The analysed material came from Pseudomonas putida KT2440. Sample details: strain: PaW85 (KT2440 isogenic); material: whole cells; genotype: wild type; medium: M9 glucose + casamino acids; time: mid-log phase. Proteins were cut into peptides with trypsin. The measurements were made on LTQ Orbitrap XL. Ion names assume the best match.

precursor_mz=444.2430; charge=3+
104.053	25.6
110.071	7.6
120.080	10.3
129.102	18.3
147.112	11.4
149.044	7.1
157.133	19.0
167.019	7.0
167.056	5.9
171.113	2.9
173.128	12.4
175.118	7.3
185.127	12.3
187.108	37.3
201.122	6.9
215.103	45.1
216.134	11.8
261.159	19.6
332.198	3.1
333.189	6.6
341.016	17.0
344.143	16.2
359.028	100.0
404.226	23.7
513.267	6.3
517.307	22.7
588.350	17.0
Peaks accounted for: 175.118 y1 | 333.189 y3 | 404.226 y4 | 517.307 y5 | 588.350 y6 | 171.113 b2 | 513.267 b6 | 104.053 imm(M)
What it could be:
1. VAVDGAVMALASAR (prob. 0.99)
Mods: none
Chemical formula: C56H99N17O18S
Precursor error: -0.2 ppm
Share of listed intensity explained: 23%
Protein match: Metallopeptidase (PP_2238, Q88KQ2)
Species: Pseudomonas putida
Neutral mass: 1329.707 Da